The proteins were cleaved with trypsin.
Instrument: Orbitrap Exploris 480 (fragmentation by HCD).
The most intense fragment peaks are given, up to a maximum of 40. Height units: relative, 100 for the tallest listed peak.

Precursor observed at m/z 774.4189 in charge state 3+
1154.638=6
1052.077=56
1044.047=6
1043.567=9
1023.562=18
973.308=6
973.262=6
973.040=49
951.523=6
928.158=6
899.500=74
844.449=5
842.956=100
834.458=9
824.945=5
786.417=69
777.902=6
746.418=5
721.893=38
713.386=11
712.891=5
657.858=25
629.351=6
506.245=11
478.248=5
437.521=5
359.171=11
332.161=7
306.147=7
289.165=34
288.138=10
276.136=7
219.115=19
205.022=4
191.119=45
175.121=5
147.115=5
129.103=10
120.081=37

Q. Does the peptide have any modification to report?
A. No, none to report.

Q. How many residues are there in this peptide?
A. 21 amino acid residues.

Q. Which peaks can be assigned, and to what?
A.
175.121 → y1
289.165 → y2
629.351 → y11^2+
657.858 → y12^2+
721.893 → y13^2+
786.417 → y14^2+
842.956 → y15^2+
899.500 → y16^2+
973.040 → y17^2+
1023.562 → y18^2+
1052.077 → y19^2+
219.115 → b2
276.136 → b3
712.891 → y13-18^2+
713.386 → y13-17^2+
777.902 → y14-17^2+
834.458 → y15-17^2+
1043.567 → y19-17^2+
359.171 → b4-18
506.245 → b5-18
191.119 → a2
288.138 → internal FGT-18
306.147 → internal FGT
120.081 → immonium F

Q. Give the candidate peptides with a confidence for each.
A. AFGTFLLEQGLSEVLVGRDNR - 0.99

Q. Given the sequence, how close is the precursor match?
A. Theory gives m/z 774.4131; the error is then +7.5 ppm.

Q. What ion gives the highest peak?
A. The peak at m/z 842.956 belongs to y15^2+, i.e. the last 15 residues (LEQGLSEVLVGRDNR), charge 2+.

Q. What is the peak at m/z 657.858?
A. m/z 657.858 is due to y12^2+, that is, the last 12 residues (GLSEVLVGRDNR), charge 2+.

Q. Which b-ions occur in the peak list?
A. b2 and b3.